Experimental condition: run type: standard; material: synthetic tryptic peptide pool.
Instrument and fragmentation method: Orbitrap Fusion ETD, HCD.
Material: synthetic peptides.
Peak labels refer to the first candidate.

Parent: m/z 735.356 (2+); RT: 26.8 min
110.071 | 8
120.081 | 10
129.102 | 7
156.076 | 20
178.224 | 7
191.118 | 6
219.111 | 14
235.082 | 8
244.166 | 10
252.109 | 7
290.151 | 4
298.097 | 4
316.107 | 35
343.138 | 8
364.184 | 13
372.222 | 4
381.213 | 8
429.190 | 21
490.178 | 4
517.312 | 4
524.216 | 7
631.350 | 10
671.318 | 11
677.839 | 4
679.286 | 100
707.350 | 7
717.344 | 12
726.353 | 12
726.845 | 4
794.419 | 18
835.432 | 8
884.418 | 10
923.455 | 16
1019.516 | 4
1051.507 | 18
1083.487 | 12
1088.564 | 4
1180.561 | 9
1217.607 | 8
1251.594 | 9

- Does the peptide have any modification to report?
  Modifications to report: none.

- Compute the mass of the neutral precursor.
  Taking the proton mass 1.00728 off the m/z and then multiplying by 2 gives 1468.697 Da.

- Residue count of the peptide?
  Length: 13 residues.

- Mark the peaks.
  - F immonium, 120.081
- a2, 191.118
- b2, 219.111
- b3, 290.151
- y5, 517.312
- y6, 631.350
- p-H2O++, 726.353
- p-NH3++, 726.845
- y7, 794.419
- y8, 923.455
- y9, 1051.507
- y10, 1180.561
- y11, 1251.594

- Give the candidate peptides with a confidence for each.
  FAAEQEYNATVAR, 99%